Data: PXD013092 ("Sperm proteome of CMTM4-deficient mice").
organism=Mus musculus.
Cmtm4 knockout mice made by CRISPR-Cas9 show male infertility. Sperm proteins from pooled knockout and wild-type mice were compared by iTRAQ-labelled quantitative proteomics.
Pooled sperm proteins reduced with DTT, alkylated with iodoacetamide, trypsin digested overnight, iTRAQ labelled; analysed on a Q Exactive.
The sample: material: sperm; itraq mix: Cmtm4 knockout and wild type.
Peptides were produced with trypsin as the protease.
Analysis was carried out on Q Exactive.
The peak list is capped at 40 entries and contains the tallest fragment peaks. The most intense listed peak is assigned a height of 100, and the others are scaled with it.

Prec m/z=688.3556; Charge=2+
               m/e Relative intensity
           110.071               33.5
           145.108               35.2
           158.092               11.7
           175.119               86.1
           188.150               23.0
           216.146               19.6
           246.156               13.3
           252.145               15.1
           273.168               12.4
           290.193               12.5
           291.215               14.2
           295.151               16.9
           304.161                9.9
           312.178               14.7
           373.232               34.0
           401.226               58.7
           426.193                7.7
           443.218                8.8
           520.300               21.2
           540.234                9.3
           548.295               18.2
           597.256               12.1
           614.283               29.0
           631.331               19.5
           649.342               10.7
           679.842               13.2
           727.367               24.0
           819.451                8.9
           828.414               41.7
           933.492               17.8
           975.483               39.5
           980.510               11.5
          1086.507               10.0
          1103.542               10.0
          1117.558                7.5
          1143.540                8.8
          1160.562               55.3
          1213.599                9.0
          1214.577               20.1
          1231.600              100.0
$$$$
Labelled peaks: y1 175.119 | y2 312.178 | y3 443.218 | y5 614.283 | y6 727.367 | y7 828.414 | y8 975.483 | y9 1103.542 | y10 1160.562 | b1 216.146 | b2 273.168 | b3 401.226 | b4 548.295 | b5 649.342 | b7 819.451 | b8 933.492 | y1-NH3 158.092 | y2-NH3 295.151 | y3-NH3 426.193 | y4-NH3 540.234 | y5-NH3 597.256 | y9-NH3 1086.507 | y10-NH3 1143.540 | b5-H2O 631.331 | a1 188.150 | a3 373.232 | a4 520.300 | parent-NH3++ 679.842 | immonium H 110.071 | intact tag 145.108
Possible identities:
1. [iTRAQ4plex]-AGQFTLGNMHR (confidence 0.99)
Modifications: an iTRAQ 4-plex tag on the N-terminus
Elemental formula: C56[13C]3H94N19[15N]O16S
Calculated monoisotopic mass: 1374.6948 Da
Precursor error: +1.3 ppm
Cleavages seen: 10 of 10
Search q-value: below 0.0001
Measured neutral mass: 1374.697 Da
Stretches of unproven order: none